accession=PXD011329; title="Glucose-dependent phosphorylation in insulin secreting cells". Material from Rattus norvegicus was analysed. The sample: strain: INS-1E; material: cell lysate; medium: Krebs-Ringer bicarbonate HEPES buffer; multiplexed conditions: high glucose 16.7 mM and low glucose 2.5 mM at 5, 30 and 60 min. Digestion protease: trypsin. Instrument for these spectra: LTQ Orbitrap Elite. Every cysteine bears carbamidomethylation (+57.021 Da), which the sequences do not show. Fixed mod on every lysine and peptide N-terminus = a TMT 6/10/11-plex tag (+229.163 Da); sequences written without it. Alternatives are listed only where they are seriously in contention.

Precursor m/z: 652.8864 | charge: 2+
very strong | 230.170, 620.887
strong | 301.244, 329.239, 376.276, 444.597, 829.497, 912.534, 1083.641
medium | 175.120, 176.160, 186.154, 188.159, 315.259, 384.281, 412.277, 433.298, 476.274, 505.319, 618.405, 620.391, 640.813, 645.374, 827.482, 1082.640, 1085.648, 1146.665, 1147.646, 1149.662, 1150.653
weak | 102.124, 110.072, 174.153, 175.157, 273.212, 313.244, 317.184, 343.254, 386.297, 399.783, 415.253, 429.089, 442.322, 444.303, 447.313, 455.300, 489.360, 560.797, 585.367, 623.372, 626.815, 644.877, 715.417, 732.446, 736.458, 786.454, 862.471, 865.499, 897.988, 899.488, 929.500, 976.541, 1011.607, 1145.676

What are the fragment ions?
- 620.887: prec-CH4SO²⁺
- 230.170: whole tag
- 301.244: a1
- 329.239: b1
- 829.497: y5
- 376.276: y1
- 912.534: y6-CH4SO
- 412.277: b2-CH4SO
- 505.319: y2
- 476.274: b2
- 618.405: y3
- 623.372: b4-CH4SO
- 732.446: y4
- 865.499: b6-CH4SO
- 736.458: b5-CH4SO
- 929.500: b6
- 415.253: y5²⁺
- 976.541: y6
- 715.417: y4-NH3

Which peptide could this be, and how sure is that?
VM[Oxidation]PNIEK
ID confidence: 99%

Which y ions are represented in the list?
y1, y2, y3, y4, y5 and y6.

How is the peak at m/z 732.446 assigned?
m/z 732.446 is y4: the last 4 residues (NIEK), charge 1+.

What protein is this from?
Autotaxin (Enpp2, Q64610), residues 184 to 190.

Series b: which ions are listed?
b1, b2 and b6.